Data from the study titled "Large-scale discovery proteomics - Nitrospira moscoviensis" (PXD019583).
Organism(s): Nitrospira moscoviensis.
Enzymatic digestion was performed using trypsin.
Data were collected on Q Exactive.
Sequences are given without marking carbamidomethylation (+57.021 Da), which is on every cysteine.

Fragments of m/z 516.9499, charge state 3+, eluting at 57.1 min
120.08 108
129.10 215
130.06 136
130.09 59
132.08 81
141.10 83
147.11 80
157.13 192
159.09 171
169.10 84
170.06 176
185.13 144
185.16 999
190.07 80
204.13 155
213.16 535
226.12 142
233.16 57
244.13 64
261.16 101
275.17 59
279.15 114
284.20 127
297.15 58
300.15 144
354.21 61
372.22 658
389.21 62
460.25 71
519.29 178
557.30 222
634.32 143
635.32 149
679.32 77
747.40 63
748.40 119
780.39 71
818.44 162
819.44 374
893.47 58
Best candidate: LFFKEDIVPAGANK
Conf.: near certain
Other candidates: none in contention
Modifications: none | Monoisotopic mass: 1547.8348 Da | Matched intensity: 22% | Observed mass: 1547.828 Da | Order not fixed by the main ion series: L1-F2, F3-D6, G11-N13
Interpreted peaks: 120.08 immonium F | 129.10 y1-H2O | 130.09 y1-NH3 | 147.11 y1 | 233.16 a2 | 244.13 y2-NH3 | 261.16 b2 | 279.15 y6²⁺ | 389.21 y4 | 460.25 y5 | 519.29 b4-NH3 | 557.30 y6 | 780.39 b6 | 893.47 b7
Probably mixed in: VLAIDFPAGK, charge 2, m/z 515.80; its peaks: 204.13 y2 | 213.16 b2 | 275.17 y3 | 284.20 b3 | 372.22 y4 | 634.32 y6 | 747.40 y7 | 818.44 y8